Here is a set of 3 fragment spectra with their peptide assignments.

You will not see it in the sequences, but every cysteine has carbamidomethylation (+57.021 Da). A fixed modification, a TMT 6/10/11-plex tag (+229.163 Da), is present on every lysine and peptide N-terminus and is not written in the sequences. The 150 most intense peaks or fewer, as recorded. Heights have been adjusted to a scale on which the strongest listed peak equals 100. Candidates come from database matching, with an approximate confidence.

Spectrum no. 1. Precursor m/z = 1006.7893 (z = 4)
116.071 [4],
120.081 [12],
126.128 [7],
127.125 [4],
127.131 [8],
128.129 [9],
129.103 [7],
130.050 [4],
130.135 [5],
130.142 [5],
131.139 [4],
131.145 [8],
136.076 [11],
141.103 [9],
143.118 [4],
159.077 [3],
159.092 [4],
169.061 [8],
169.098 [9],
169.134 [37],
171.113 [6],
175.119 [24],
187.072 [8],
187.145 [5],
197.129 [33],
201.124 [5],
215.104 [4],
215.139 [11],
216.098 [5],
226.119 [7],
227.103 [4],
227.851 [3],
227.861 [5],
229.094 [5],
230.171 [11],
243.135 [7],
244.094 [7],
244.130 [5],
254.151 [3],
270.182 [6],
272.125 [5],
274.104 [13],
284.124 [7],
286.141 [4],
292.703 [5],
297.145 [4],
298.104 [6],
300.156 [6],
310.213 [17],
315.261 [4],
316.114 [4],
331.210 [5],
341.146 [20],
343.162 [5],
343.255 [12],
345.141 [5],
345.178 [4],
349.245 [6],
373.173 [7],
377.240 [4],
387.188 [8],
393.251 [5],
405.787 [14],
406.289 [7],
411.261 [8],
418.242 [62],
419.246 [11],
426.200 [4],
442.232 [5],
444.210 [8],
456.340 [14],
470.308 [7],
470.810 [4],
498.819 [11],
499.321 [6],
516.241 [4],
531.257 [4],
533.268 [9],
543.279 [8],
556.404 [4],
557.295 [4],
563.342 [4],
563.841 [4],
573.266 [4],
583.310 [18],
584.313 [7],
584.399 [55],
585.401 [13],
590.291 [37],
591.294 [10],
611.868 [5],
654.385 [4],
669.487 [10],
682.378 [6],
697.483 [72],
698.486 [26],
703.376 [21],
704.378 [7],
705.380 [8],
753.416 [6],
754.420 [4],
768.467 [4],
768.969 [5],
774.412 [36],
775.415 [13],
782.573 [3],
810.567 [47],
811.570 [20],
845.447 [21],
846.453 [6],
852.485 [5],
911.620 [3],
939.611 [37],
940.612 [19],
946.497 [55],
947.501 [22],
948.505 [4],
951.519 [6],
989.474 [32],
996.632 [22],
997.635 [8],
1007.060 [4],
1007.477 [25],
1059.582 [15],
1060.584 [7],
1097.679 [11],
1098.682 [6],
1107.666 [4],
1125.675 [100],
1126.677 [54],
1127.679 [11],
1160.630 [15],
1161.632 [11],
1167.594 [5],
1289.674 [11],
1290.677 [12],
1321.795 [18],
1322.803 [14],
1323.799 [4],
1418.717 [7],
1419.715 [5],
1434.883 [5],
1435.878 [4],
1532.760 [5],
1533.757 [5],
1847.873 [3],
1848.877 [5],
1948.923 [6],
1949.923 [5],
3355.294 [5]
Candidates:
- LLQIIEGEPVLTGDVAVVTSNNNEETITAALGDSGVR: 0.99
PTMs: only the fixed ones
Elemental formula: C170[13C]4H292N45[15N]O62
Backbone bonds with an ion: 26 of 36
What each peak is: reporter ion at 126.13; reporter ion at 127.13; reporter ion at 127.13; reporter ion at 128.13; reporter ion at 130.14; reporter ion at 130.14; reporter ion at 131.14; reporter ion at 131.15; internal VA-CO at 143.12; internal TG at 159.08; internal EG-H2O at 169.06; internal PV-CO at 169.13; internal VA at 171.11; y1 at 175.12; internal EG at 187.07; internal LT-CO at 187.15; internal PV at 197.13; internal VT at 201.12; internal DV at 215.10; internal LT at 215.14; internal NE-CO at 216.10; internal TAA-H2O at 226.12; internal EP at 227.10; internal NN at 229.09; whole tag at 230.17; internal IE at 243.14; internal NE at 244.09; internal TAA at 244.13; internal VAV at 270.18; internal GDV at 272.13; internal TGD at 274.10; internal GEP at 284.12; internal DVA at 286.14; internal EGE-H2O at 298.10; internal IEG at 300.16; internal PVL at 310.21; a1 at 315.26; internal EGE at 316.11; y3 at 331.21; internal GDVA at 343.16; b1 at 343.26; internal TGDV at 373.17; internal LTGD at 387.19; internal PVLT at 411.26; y4 at 418.24; y4 iso1 at 419.25; b2 at 456.34; y5-NH3 at 516.24; y5 at 533.27; a3 at 556.40; y6-NH3 at 573.27; internal PVLTGD at 583.31; internal PVLTGD iso1 at 584.31; b3 at 584.40; b3 iso1 at 585.40; y6 at 590.29; y6 iso1 at 591.29; a4 at 669.49; b4 at 697.48; b4 iso1 at 698.49; y7 at 703.38; y7 iso1 at 704.38; y8 at 774.41; y8 iso1 at 775.42; a5 at 782.57; b5 at 810.57; b5 iso1 at 811.57; y9 at 845.45; y9 iso1 at 846.45; a6 at 911.62; b6 at 939.61; b6 iso1 at 940.61; y10 at 946.50; y10 iso1 at 947.50; y10 iso2 at 948.51; b7 at 996.63; b7 iso1 at 997.64; y11 at 1059.58; y11 iso1 at 1060.58; a8 at 1097.68; a8 iso1 at 1098.68; b8-H2O at 1107.67; b8 at 1125.68; b8 iso1 at 1126.68; b8 iso2 at 1127.68; y12 at 1160.63; y12 iso1 at 1161.63; y13 at 1289.67; y13 iso1 at 1290.68; b10 at 1321.80; b10 iso1 at 1322.80; b10 iso2 at 1323.80; y14 at 1418.72; y14 iso1 at 1419.72; b11 at 1434.88; b11 iso1 at 1435.88; y15 at 1532.76; y15 iso1 at 1533.76; y18 at 1847.87; y18 iso1 at 1848.88; y19 at 1948.92; y19 iso1 at 1949.92

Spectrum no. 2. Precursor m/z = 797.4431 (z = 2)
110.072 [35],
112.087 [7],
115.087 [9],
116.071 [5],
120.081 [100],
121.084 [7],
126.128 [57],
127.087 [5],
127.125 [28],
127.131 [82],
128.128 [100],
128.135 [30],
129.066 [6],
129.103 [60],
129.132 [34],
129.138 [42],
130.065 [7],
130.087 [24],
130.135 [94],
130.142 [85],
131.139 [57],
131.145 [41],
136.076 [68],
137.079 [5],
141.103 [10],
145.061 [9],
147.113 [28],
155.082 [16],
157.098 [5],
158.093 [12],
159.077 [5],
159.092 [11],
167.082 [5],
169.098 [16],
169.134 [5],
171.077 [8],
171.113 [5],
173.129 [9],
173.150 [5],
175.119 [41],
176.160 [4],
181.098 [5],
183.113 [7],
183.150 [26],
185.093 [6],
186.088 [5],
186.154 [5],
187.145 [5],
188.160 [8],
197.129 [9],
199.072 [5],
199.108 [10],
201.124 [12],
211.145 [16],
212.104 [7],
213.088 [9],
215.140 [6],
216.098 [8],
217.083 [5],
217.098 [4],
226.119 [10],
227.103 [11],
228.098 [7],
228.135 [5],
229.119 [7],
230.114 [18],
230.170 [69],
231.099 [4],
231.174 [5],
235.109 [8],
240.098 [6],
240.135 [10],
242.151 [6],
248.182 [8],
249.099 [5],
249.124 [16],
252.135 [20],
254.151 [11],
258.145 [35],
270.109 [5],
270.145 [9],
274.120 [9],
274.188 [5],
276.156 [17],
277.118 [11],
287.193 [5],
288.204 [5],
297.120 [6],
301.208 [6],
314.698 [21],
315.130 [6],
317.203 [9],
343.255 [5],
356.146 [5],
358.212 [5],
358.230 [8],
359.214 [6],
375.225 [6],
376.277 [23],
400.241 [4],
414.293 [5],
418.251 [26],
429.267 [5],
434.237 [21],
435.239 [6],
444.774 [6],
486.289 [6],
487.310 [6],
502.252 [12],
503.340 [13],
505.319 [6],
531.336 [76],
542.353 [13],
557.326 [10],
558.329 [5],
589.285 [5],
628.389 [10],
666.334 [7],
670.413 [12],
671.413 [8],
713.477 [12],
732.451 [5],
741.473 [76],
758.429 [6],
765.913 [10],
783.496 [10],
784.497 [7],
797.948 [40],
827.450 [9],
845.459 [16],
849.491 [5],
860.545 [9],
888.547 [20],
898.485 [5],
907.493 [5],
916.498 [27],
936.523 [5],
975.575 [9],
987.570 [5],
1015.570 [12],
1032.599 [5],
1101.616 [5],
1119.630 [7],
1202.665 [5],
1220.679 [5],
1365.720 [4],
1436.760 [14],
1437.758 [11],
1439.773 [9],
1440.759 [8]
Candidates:
- GAAGALLVYDATSR: 0.90
PTMs: only the fixed ones
Elemental formula: C67[13C]4H117N18[15N]O22
Backbone bonds with an ion: 9 of 13
What each peak is: imm(R-NH3) at 112.09; reporter ion at 126.13; reporter ion at 127.13; reporter ion at 127.13; reporter ion at 128.13; reporter ion at 128.14; reporter ion at 129.13; reporter ion at 129.14; reporter ion at 130.14; reporter ion at 130.14; reporter ion at 131.14; reporter ion at 131.15; imm(Y) at 136.08; imm(Y) iso1 at 137.08; y1-NH3 at 158.09; y1 at 175.12; whole tag at 230.17; whole tag iso1 at 231.17; b1 at 287.19; b2 at 358.23; b3 at 429.27; y4 at 434.24; y4 iso1 at 435.24; b4 at 486.29; b5 at 557.33; b5 iso1 at 558.33; b6 at 670.41; b6 iso1 at 671.41; b7 at 783.50; b7 iso1 at 784.50

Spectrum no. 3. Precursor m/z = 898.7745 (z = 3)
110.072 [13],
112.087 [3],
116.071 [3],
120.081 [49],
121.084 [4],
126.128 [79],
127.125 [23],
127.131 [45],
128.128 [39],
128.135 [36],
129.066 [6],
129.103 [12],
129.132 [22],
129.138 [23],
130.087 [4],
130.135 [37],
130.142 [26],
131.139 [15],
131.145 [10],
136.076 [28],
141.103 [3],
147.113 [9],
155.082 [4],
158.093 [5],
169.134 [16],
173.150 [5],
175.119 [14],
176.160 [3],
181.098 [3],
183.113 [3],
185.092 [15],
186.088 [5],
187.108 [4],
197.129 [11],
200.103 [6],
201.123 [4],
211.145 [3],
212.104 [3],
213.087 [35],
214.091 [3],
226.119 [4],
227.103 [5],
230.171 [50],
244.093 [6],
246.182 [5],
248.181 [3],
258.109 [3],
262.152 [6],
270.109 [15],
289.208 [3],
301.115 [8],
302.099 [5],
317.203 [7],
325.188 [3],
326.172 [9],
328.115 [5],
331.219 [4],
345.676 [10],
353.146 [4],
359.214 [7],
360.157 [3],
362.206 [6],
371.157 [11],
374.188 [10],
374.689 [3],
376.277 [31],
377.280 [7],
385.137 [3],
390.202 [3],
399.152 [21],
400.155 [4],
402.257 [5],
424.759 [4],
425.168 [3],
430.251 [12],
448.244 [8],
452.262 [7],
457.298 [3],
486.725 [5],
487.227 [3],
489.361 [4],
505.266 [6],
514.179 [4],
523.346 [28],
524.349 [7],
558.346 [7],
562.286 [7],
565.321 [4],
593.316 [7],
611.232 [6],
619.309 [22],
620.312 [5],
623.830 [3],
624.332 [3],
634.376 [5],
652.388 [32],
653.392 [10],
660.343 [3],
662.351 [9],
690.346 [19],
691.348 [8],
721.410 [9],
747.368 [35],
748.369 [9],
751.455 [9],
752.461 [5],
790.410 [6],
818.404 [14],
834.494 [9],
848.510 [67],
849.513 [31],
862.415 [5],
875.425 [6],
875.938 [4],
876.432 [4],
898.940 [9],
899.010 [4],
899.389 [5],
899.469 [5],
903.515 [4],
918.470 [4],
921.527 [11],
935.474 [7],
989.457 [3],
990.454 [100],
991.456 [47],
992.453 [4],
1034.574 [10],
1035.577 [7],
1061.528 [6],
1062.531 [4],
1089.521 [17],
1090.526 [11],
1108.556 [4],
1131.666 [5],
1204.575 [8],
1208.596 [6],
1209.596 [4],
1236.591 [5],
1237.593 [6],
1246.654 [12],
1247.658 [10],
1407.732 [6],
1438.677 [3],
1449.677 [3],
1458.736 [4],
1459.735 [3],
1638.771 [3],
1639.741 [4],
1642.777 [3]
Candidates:
- SMGGGAGAGDVFPDPDGEPVEFK: 0.99
PTMs: only the fixed ones
Elemental formula: C113[13C]8H182N26[15N]2O39S
Backbone bonds with an ion: 19 of 22
Source protein: DNA topoisomerase 2 (Top2, P15348)
Organism: Drosophila melanogaster
What each peak is: imm(F) at 120.08; imm(F) iso1 at 121.08; reporter ion at 126.13; reporter ion at 127.13; reporter ion at 127.13; reporter ion at 128.13; reporter ion at 128.14; internal GA at 129.07; reporter ion at 129.13; reporter ion at 129.14; reporter ion at 130.14; reporter ion at 130.14; reporter ion at 131.14; reporter ion at 131.15; internal PV-CO at 169.13; internal PD-CO at 185.09; internal GGA at 186.09; internal PV at 197.13; internal AGA at 200.10; internal PD at 213.09; internal PD iso1 at 214.09; internal EP at 227.10; whole tag at 230.17; internal AGD at 244.09; internal PDG at 270.11; a1 at 289.21; internal GAGD at 301.12; internal DGE at 302.10; b1 at 317.20; internal EPV at 326.17; internal DPD at 328.12; internal FPD at 360.16; y1 at 376.28; y1 iso1 at 377.28; internal DPDG at 385.14; internal PDGE at 399.15; internal PDGE iso1 at 400.16; y5^2 at 424.76; internal PDPD at 425.17; b2 at 448.24; b3 at 505.27; y2 at 523.35; y2 iso1 at 524.35; b4 at 562.29; internal PDPDGE at 611.23; b5 at 619.31; b5 iso1 at 620.31; y9^2 at 623.83; y9^2 iso1 at 624.33; y3-H2O at 634.38; y3 at 652.39; y3 iso1 at 653.39; a6 at 662.35; b6 at 690.35; b6 iso1 at 691.35; b7 at 747.37; b7 iso1 at 748.37; y4 at 751.46; y4 iso1 at 752.46; a8 at 790.41; b8 at 818.40; y5 at 848.51; y5 iso1 at 849.51; b9 at 875.43; b9 iso1 at 876.43; b10 at 990.45; b10 iso1 at 991.46; b10 iso2 at 992.45; y7 at 1034.57; y7 iso1 at 1035.58; a11 at 1061.53; a11 iso1 at 1062.53; b11 at 1089.52; b11 iso1 at 1090.53; a12 at 1208.60; a12 iso1 at 1209.60; b12 at 1236.59; b12 iso1 at 1237.59; y9 at 1246.65; y9 iso1 at 1247.66; y11 at 1458.74; y11 iso1 at 1459.74

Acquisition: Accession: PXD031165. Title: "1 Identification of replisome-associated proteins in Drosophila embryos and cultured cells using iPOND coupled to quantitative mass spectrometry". Sample organism: Drosophila melanogaster. Conditions of this sample: extract: iPOND streptavidin pull-down of EdU-labelled nascent chromatin; multiplexed conditions: EdU pulse and thymidine chase replicates. Protease used: trypsin. For these spectra the fragmentation method was HCD.